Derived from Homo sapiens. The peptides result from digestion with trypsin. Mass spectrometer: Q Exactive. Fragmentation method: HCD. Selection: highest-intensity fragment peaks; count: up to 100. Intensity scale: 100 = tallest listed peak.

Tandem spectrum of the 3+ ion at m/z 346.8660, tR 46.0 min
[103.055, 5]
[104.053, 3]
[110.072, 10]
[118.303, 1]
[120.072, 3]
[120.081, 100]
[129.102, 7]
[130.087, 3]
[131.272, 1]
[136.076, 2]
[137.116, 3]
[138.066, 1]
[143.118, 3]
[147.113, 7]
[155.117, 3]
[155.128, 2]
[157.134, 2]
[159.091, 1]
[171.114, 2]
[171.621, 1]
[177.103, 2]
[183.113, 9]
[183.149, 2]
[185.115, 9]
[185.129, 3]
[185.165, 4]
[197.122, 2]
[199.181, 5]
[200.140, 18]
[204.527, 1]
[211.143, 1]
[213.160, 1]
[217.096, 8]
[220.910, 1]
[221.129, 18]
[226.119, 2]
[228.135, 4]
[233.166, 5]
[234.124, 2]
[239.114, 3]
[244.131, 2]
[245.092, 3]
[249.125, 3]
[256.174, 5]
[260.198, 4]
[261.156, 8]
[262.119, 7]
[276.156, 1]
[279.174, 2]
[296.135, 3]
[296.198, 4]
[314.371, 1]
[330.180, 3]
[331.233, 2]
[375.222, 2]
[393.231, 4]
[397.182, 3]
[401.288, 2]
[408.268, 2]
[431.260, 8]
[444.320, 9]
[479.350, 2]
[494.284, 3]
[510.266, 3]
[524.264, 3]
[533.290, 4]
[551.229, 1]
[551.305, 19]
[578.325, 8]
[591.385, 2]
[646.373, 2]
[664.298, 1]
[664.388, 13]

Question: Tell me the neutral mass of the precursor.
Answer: (m/z − 1.00728) × 3 = 1037.576 Da.

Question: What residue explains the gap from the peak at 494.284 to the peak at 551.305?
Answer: gap=57.021; residue=glycine (G); residue mass=57.021

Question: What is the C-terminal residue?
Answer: It is lysine (K).

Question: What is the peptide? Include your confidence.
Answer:
1. FNILGTHTK(+8) | very strong

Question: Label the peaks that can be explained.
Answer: 155.128 (y1), 256.174 (y2), 393.231 (y3), 197.122 (y3²⁺), 494.284 (y4), 551.305 (y5), 276.156 (y5²⁺), 664.388 (y6), 262.119 (b2), 137.116 (y1-H2O), 375.222 (y3-H2O), 533.290 (y5-H2O), 646.373 (y6-H2O), 245.092 (b2-NH3), 234.124 (a2), 143.118 (internal-LG-CO), 171.114 (internal-LG), 200.140 (internal-NI-CO), 228.135 (internal-NI), 239.114 (internal-TH), 296.135 (internal-GTH), 397.182 (internal-GTHT), 110.072 (Imm-H), 120.081 (Imm-F)

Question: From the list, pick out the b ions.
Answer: b2.

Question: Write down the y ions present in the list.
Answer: y1, y2, y3, y4, y5 and y6.

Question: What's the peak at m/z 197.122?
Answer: m/z 197.122: y3²⁺, the last 3 residues (HTK), charge 2+.

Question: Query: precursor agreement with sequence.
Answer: Referenced to the computed m/z of 346.8656, the error is +1.2 ppm.